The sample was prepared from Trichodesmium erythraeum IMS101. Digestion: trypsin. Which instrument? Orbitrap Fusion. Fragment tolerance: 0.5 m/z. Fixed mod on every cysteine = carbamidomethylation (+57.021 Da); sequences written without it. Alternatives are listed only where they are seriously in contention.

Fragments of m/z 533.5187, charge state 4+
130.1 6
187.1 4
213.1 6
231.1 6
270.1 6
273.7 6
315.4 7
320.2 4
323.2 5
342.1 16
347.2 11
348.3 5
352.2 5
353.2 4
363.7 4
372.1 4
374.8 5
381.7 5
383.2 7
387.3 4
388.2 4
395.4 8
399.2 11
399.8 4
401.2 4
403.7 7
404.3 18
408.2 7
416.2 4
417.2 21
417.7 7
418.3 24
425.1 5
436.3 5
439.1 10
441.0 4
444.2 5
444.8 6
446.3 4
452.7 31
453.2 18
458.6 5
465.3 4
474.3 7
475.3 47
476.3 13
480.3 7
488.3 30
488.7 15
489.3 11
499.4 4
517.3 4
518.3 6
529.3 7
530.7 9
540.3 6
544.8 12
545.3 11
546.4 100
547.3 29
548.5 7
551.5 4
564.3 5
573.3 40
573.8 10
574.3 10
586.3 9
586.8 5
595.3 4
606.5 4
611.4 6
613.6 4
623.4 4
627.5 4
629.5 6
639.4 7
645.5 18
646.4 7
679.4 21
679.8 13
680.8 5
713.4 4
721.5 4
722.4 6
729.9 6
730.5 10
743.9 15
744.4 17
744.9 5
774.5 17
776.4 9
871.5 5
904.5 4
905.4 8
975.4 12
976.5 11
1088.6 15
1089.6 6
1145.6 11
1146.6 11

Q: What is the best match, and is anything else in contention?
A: ADTHDVHGAALGPDEVAATRK, probability 99%

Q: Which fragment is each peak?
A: y3 = 404.3 | y4 = 475.3 | y5 = 546.4 | y6 = 645.5 | y7 = 774.5 | b2 = 187.1 | b5 = 540.3 | b6 = 639.4 | b7 = 776.4 | b8++ = 417.2 | b9 = 904.5 | b10 = 975.4 | b10++ = 488.3 | b11 = 1088.6 | b11++ = 544.8 | b12 = 1145.6 | b12++ = 573.3 | b14++ = 679.4 | b15++ = 743.9 | y1-NH3 = 130.1 | y3-NH3 = 387.3 | y6-H2O = 627.5 | y8-H2O = 871.5 | b3-H2O = 270.1 | y14+++ or b9++ = 452.7 | y4 isotope = 476.3 | y5 isotope = 547.3 | y6 isotope = 646.4 | b11 isotope = 1089.6

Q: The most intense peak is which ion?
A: m/z 546.4 corresponds to y5, i.e. the last 5 residues (AATRK), charge 1+.